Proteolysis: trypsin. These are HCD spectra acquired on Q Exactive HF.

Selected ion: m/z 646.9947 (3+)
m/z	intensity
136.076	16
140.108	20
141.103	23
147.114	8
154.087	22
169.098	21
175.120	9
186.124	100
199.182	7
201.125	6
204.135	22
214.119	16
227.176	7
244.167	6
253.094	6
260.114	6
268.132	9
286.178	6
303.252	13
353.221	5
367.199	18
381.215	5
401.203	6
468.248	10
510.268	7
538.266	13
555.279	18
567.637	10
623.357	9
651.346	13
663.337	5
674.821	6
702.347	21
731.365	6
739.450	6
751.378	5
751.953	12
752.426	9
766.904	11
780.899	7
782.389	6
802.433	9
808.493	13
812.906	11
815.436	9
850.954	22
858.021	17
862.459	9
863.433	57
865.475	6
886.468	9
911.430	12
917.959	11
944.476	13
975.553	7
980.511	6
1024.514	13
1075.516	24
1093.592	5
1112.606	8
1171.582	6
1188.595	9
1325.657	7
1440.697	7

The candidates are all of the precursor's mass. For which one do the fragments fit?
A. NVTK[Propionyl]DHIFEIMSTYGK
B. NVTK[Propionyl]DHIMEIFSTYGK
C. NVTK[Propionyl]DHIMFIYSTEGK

Answer: B, NVTK[Propionyl]DHIMEIFSTYGK.

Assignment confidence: very likely
Marked peaks: y1 at 147.114, y2 at 204.135, y3 at 367.199, y4 at 468.248, y5 at 555.279, y6 at 702.347, y7 at 815.436, y8 at 944.476, y9 at 1075.516, y9^2+ at 538.266, y10 at 1188.595, y11 at 1325.657, y11^2+ at 663.337, y12 at 1440.697, y13^2+ at 812.906, y14^2+ at 863.433, b2 at 214.119, b6 at 751.378, y10-NH3 at 1171.582, a2 at 186.124, internal VT at 201.125, internal DH at 253.094, internal TK[Propionyl] at 286.178, internal TK[Propionyl]D at 401.203, Y immonium at 136.076